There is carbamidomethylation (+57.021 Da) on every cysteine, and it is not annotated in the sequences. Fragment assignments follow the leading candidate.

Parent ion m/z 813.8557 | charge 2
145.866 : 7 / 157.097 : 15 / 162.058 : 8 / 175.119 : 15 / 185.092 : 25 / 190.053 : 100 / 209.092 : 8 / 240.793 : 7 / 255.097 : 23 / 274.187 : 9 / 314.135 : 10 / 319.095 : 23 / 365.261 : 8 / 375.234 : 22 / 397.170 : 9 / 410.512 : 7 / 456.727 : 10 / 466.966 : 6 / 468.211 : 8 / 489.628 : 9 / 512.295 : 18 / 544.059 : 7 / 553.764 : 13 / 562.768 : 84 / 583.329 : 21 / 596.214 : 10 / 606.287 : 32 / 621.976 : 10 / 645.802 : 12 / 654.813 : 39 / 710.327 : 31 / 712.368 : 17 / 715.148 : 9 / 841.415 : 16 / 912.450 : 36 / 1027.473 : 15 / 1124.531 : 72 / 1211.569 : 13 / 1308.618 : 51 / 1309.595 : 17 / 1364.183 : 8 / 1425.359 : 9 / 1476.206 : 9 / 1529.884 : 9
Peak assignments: 157.097 (int(PS-CO)), 162.058 (a1), 175.119 (y1), 185.092 (int(PS)), 190.053 (b1), 255.097 (b2-CH4SO), 274.187 (y2), 314.135 (int(EPS)), 319.095 (b2), 375.234 (y3), 397.170 (int(PSPD)), 456.727 (y8^2), 468.211 (int(PSPDA)), 512.295 (y4), 553.764 (y10-H2O^2), 562.768 (y10^2), 583.329 (y5), 606.287 (y11^2), 645.802 (y12-H2O^2), 654.813 (y12^2), 710.327 (y13-H2O^2), 712.368 (y6), 841.415 (y7), 912.450 (y8), 1027.473 (y9), 1124.531 (y10), 1211.569 (y11), 1308.618 (y12)
Best match: [+42.0106]-M[+15.9949]EPSPDAEEAHTVR
Posterior probability: 99%
Competing matches: none found
Mods: acetylation on the N-terminus and oxidation on M1
Chemical formula: C66H103N19O27S
Share of listed intensity explained: 84%
Backbone bonds with an ion: 13 of 13
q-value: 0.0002
Species: Mus musculus
Residues the ladder does not order: none

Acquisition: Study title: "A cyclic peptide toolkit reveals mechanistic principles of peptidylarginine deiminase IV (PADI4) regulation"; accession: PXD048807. Species: Mus musculus. Recorded for this sample: strain: E14 mouse embryonic stem cells; material: cell lysate; genotype: stable expression of human PADI4; extract: cyclic peptide pull-down. Proteins were cut into peptides with trypsin. Precursors were fragmented using HCD; instrument: Q Exactive.